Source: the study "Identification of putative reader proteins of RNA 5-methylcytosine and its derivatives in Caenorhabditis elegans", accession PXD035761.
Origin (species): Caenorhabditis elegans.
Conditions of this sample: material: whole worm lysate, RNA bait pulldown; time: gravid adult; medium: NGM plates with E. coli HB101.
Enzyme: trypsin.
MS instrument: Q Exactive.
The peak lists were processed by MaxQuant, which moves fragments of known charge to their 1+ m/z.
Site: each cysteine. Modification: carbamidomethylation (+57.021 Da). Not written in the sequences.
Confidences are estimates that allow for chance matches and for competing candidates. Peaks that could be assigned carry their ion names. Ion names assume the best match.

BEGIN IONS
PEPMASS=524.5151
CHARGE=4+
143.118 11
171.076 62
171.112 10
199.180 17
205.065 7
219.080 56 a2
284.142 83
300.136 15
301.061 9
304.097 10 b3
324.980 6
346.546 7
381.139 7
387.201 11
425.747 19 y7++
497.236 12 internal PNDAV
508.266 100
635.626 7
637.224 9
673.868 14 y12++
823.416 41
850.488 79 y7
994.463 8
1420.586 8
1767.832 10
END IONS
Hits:
* DMGIAFNPNDAVPIAEHRK (confidence 0.60)
* anything else (confidence 0.40)
Precursor neutral mass: 2094.031 Da